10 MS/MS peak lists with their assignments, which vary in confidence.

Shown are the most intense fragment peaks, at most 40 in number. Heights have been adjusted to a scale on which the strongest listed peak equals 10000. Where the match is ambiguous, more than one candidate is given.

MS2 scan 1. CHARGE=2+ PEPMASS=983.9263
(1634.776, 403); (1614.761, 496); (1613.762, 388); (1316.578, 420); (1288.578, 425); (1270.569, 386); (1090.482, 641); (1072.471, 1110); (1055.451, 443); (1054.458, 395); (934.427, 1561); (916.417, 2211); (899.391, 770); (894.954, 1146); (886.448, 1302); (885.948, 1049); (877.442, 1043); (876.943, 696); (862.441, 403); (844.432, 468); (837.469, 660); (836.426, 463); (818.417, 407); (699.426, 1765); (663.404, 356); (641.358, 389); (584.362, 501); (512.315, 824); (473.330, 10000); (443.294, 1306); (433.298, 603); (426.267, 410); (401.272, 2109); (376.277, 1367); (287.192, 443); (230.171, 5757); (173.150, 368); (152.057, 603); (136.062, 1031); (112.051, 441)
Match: [TMT6plex]-GRSEC[Carbamidomethyl]DS[Phospho]S[Phospho]PEPK[TMT6plex], probability 0.60; alternatively [TMT6plex]-GRS[Phospho]EC[Carbamidomethyl]DSS[Phospho]PEPK[TMT6plex], probability 0.30; alternatively [TMT6plex]-GRS[Phospho]EC[Carbamidomethyl]DS[Phospho]SPEPK[TMT6plex], probability 0.10
The peaks do not settle the modification site.
Organism: Mus musculus
Annotated peaks under the best match: 230.171 is whole tag; 287.192 is b1+; 376.277 is y1+; 426.267 is b2-NH3+; 443.294 is b2+; 473.330 is y2+; 512.315 is b3-H2O+; 584.362 is y3-H2O+; 641.358 is b4-H2O+; 699.426 is y4+; 916.417 is b6-H2O+; 934.427 is b6+

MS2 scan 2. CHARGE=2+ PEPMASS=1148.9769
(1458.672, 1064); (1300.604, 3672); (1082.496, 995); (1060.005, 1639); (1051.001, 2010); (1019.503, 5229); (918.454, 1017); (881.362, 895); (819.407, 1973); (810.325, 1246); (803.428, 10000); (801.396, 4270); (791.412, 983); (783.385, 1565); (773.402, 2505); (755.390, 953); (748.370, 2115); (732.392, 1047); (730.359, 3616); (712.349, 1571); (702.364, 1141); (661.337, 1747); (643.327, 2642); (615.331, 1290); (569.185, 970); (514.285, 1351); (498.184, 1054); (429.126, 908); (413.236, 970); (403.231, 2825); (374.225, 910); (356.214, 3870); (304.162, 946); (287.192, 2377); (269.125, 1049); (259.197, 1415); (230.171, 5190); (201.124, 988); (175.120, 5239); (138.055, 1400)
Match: [TMT6plex]-GS[Phospho]GTESAPS[Phospho]DTDASLEVER, probability 0.70; alternatively [TMT6plex]-GSGT[Phospho]ESAPS[Phospho]DTDASLEVER, probability 0.25
The peaks do not settle the modification site.
Organism: Mus musculus
Annotated peaks under the best match: 175.120 is y1+; 201.124 is internal-SL; 230.171 is whole tag; 259.197 is a1+; 287.192 is b1+; 304.162 is y2+; 356.214 is b2-H3PO4+; 403.231 is y3+; 413.236 is b3-H3PO4+; 514.285 is b4-H3PO4+; 643.327 is b5-H3PO4+; 730.359 is b6-H3PO4+; 732.392 is y6+; 801.396 is b7-H3PO4+; 803.428 is y7+; 810.325 is b6-H2O+; 881.362 is b7-H2O+; 918.454 is y8+; 1019.503 is y9+; 1300.604 is y12-H3PO4+; 1458.672 is y14-H3PO4+

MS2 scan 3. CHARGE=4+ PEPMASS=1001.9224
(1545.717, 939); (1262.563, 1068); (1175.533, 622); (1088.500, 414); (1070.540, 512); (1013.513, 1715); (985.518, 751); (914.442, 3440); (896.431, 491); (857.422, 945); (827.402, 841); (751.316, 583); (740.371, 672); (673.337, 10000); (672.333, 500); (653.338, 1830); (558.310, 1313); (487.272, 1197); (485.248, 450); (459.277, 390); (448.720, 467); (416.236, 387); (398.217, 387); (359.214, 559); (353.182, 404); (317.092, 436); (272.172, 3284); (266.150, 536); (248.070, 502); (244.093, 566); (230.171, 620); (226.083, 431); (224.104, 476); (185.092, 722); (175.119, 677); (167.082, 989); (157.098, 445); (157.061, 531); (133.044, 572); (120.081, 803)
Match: no reliable match

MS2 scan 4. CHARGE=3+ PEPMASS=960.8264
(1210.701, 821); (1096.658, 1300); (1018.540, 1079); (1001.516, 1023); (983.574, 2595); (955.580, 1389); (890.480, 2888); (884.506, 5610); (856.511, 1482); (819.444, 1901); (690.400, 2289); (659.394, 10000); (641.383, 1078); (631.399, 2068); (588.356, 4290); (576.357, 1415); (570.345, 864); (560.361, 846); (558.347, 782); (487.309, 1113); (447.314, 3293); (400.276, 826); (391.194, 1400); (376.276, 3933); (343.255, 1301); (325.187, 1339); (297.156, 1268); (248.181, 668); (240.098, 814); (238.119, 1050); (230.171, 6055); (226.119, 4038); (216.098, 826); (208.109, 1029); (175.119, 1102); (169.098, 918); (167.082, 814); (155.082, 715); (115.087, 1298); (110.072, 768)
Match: unknown

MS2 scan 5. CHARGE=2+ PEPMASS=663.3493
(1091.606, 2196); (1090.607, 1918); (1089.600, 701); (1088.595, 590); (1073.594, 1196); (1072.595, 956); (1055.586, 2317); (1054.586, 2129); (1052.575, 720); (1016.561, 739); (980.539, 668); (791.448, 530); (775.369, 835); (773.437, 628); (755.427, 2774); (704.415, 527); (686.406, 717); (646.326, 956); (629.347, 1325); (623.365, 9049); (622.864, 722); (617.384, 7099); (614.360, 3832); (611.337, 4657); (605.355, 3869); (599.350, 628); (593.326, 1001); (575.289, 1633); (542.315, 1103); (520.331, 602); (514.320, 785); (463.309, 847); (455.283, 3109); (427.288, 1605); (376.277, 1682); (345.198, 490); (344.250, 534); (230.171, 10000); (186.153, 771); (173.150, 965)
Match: [TMT6plex]-PQSS[Phospho]PGSK[TMT6plex], probability 0.95; alternatively [TMT6plex]-PQS[Phospho]SPGSK[TMT6plex], probability 0.05
The peaks do not settle the modification site.
PTMs: a TMT 6/10/11-plex tag on the N-terminus, phosphorylation on S4 and a TMT 6/10/11-plex tag on K8; Formula: C48[13C]8H95N12[15N]2O20P; Precursor mass error: +3.5 ppm; Share of listed intensity explained: 47%; Organism: Mus musculus
Annotated peaks under the best match: 230.171 is whole tag; 376.277 is y1+; 427.288 is a2+; 455.283 is b2+; 463.309 is y2+; 514.320 is a3+; 520.331 is y3+; 542.315 is b3+; 611.337 is b4-H3PO4+; 614.360 is precursor-H3PO4++; 617.384 is y4+; 686.406 is y5-H3PO4+; 773.437 is y6-H3PO4+

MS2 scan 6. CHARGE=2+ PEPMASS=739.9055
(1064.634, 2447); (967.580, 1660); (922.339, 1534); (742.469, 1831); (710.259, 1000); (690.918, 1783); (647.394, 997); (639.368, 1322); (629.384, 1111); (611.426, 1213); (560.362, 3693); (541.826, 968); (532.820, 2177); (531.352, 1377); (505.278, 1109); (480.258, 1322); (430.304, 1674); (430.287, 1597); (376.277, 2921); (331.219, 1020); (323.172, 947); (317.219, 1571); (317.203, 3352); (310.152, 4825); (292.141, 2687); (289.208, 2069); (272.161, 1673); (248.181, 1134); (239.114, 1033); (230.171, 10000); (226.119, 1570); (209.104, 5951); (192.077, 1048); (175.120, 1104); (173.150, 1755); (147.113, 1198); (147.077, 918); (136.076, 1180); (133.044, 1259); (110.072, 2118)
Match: [TMT6plex]-SPPQIS[Phospho]PSK[TMT6plex], probability 0.99
PTMs: a TMT 6/10/11-plex tag on the N-terminus, phosphorylation on S6 and a TMT 6/10/11-plex tag on K9; Formula: C57[13C]8H110N13[15N]2O21P; Precursor mass error: +1.2 ppm; Share of listed intensity explained: 44%; Organism: Mus musculus
Annotated peaks: 230.171 is whole tag; 289.208 is a1+; 317.203 is b1+; 323.172 is internal-PPQ; 376.277 is y1+; 532.820 is y8-H3PO4++; 560.362 is y3+; 629.384 is y4-H3PO4+; 639.368 is b4+; 690.918 is precursor-H3PO4++; 742.469 is y5-H3PO4+; 967.580 is y7-H3PO4+; 1064.634 is y8-H3PO4+

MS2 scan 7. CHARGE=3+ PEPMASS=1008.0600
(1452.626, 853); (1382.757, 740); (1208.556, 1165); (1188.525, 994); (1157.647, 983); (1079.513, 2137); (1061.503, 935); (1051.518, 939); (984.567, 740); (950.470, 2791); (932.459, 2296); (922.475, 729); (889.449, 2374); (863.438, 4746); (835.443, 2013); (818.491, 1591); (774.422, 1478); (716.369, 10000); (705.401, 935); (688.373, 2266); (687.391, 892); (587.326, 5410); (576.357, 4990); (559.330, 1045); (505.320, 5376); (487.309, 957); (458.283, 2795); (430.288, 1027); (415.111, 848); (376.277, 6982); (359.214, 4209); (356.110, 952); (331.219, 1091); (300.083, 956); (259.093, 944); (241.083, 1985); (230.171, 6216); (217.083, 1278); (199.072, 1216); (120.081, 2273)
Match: [TMT6plex]-EVEEFSEEEDADDS[Phospho]DDS[Phospho]EAEK[TMT6plex], probability 0.99
PTMs: a TMT 6/10/11-plex tag on the N-terminus, phosphorylation on S14, phosphorylation on S17 and a TMT 6/10/11-plex tag on K21; Formula: C111[13C]8H180N24[15N]2O61P2; Precursor mass error: +3.8 ppm; Share of listed intensity explained: 92%; Organism: Mus musculus
Annotated peaks: 120.081 is immonium F; 199.072 is internal-SE-H2O; 217.083 is internal-SE; 230.171 is whole tag; 241.083 is internal-EE-H2O; 259.093 is internal-EE; 331.219 is a1+; 359.214 is b1+; 376.277 is y1+; 430.288 is a2+; 458.283 is b2+; 487.309 is y2-H2O+; 505.320 is y2+; 559.330 is a3+; 576.357 is y3+; 587.326 is b3+; 687.391 is y4-H2O+; 688.373 is y4-NH3+; 705.401 is y4+; 716.369 is b4+; 774.422 is y5-H3PO4+; 835.443 is a5+; 863.438 is b5+; 889.449 is y6-H3PO4+; 922.475 is a6+; 932.459 is b6-H2O+; 950.470 is b6+; 1051.518 is a7+; 1061.503 is b7-H2O+; 1079.513 is b7+; 1208.556 is b8+; 1452.626 is b10+

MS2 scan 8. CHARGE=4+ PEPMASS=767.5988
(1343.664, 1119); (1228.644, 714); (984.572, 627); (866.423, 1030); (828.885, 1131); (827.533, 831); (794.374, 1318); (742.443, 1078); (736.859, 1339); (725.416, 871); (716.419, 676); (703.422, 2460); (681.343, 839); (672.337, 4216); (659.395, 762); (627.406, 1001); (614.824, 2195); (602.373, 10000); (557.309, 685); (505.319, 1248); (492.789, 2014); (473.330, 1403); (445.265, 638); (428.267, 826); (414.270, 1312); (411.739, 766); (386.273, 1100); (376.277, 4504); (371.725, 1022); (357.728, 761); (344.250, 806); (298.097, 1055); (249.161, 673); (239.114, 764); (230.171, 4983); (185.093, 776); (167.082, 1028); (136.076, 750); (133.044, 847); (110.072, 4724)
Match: [TMT6plex]-RPSTAIEEDDEDS[Phospho]PSEC[Carbamidomethyl]HTPEK[TMT6plex], probability 0.80; alternatively [TMT6plex]-RPSTAIEEDDEDSPS[Phospho]EC[Carbamidomethyl]HTPEK[TMT6plex], probability 0.10
The peaks do not settle the modification site.
Organism: Mus musculus
Annotated peaks under the best match: 110.072 is immonium H; 133.044 is immonium C(cam); 167.082 is internal-PS-H2O; 185.093 is internal-PS; 230.171 is whole tag; 239.114 is internal-HT; 298.097 is internal-C[Carbamidomethyl]H; 371.725 is b5++; 376.277 is y1+; 386.273 is b1+; 411.739 is y5-H2O++; 428.267 is b6++; 492.789 is b7++; 505.319 is y2+; 557.309 is b8++; 602.373 is y3+; 614.824 is b9++; 672.337 is b10++; 703.422 is y4+; 725.416 is b5-NH3+; 736.859 is b11++; 742.443 is b5+; 794.374 is b12++; 828.885 is b13-H3PO4++; 984.572 is b7+; 1228.644 is b9+; 1343.664 is b10+

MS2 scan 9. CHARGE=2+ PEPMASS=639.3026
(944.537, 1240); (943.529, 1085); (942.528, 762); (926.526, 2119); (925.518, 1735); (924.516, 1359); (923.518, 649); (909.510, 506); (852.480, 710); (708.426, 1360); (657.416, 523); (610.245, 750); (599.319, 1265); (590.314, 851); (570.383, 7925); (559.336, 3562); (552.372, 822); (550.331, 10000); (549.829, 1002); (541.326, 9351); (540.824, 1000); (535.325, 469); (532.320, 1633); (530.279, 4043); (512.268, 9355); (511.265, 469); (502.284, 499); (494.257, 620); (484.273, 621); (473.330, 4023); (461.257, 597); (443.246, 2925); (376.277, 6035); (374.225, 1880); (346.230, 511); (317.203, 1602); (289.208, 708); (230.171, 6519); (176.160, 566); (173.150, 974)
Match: [TMT6plex]-SGS[Phospho]S[Phospho]PPK[TMT6plex], probability 0.99
PTMs: a TMT 6/10/11-plex tag on the N-terminus, phosphorylation on S3, phosphorylation on S4 and a TMT 6/10/11-plex tag on K7; Formula: C43[13C]8H88N10[15N]2O21P2; Precursor mass error: +2.8 ppm; Share of listed intensity explained: 37%; Organism: Mus musculus
Annotated peaks: 230.171 is whole tag; 289.208 is a1+; 317.203 is b1+; 346.230 is a2+; 374.225 is b2+; 376.277 is y1+; 443.246 is b3-H3PO4+; 473.330 is y2+; 552.372 is y3-H2O+; 570.383 is y3+; 590.314 is precursor-H3PO4++; 610.245 is b4-H3PO4+

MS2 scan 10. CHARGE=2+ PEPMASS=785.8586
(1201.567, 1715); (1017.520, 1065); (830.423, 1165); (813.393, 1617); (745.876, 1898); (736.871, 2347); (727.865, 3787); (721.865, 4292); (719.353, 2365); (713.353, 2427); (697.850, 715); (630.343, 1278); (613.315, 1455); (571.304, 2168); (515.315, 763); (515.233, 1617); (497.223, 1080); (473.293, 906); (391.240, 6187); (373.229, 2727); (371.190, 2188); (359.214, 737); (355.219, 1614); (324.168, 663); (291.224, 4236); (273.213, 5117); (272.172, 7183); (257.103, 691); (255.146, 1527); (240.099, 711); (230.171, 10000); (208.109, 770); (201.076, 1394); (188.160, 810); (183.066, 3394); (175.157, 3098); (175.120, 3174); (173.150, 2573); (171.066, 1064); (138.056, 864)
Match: [TMT6plex]-ERDAEQSSS[Phospho]PR, probability 0.98
PTMs: a TMT 6/10/11-plex tag on the N-terminus and phosphorylation on S9; Formula: C56[13C]4H101N19[15N]O27P; Precursor mass error: +2.5 ppm; Share of listed intensity explained: 35%; Organism: Mus musculus
Annotated peaks: 175.120 is y1+; 230.171 is whole tag; 255.146 is y2-NH3+; 272.172 is y2+; 359.214 is b1+; 515.315 is b2+; 613.315 is b3-NH3+; 630.343 is b3+; 736.871 is precursor-H3PO4++; 813.393 is b5-NH3+; 830.423 is b5+; 1201.567 is b9-H3PO4+

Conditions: Sample from Mus musculus.